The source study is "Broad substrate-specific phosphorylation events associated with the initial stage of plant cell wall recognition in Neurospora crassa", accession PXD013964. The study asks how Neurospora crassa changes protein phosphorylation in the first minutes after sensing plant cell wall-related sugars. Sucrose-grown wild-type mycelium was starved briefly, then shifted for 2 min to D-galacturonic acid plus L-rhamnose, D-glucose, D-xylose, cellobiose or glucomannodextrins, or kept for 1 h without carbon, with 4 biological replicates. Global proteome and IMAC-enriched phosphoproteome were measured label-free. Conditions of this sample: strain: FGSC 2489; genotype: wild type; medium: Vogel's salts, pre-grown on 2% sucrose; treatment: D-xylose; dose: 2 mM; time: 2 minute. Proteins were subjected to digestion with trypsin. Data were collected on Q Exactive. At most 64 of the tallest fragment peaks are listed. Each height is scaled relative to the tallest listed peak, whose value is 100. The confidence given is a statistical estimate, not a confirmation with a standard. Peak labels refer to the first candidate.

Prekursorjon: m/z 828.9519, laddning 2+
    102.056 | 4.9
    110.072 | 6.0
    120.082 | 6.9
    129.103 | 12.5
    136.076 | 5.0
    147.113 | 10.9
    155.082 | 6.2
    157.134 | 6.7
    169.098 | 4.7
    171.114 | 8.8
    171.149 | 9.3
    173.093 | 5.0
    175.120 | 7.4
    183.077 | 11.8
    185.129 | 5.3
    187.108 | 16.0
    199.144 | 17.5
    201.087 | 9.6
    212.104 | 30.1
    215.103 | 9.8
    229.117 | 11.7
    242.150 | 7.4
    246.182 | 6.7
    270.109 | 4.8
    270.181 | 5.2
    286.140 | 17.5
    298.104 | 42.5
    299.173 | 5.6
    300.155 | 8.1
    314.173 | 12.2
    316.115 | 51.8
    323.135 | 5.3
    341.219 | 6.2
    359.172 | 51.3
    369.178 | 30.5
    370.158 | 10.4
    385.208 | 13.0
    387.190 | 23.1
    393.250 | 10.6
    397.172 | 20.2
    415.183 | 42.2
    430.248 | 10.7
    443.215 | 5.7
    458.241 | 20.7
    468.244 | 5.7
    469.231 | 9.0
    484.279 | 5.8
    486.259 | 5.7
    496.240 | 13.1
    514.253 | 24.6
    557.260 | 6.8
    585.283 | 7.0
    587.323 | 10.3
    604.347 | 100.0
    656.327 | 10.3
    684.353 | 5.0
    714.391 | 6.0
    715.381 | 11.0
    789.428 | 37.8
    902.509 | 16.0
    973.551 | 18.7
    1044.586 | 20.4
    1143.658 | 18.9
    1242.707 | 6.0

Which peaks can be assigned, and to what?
{"y5": 604.347, "b3": 316.115, "internal PNF": 359.172, "b3-H2O": 298.104, "b4": 415.183, "y7": 789.428, "internal PN": 212.104, "b5": 514.253, "a4": 387.190, "internal PNFV": 458.241, "y10": 1044.586, "b4-H2O": 397.172, "y11": 1143.658, "y9": 973.551, "internal ADV": 286.140, "internal VV": 199.144, "y8": 902.509, "internal DV-CO": 187.108, "b5-H2O": 496.240, "internal ADVV": 385.208, "y1-H2O": 129.103, "internal DVV": 314.173, "b2-H2O": 183.077, "y6-NH3": 715.381, "y1": 147.113, "y3": 393.250, "y5-NH3": 587.323, "internal DV": 215.103, "b2": 201.087, "internal VV-CO": 171.149, "internal VA": 171.114, "internal VAA": 242.150, "Imm-F": 120.082, "internal AI-CO": 157.134, "y2": 246.182, "internal VVAA": 341.219, "a5": 486.259, "internal IGQ": 299.173, "internal AI": 185.129, "internal VVA": 270.181, "b7": 684.353, "a2": 173.093, "a1": 102.056}

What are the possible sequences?
1) EADVVVAAIGQPNFVK 99%

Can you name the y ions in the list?
y1, y2, y3, y5, y7, y8, y9, y10 and y11.

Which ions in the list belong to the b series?
b2, b3, b4, b5 and b7.

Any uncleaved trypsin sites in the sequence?
None were missed.

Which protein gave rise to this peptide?
C-1-tetrahydrofolate synthase, cytoplasmic (NCU03877, V5IKQ3), residues 396 to 411.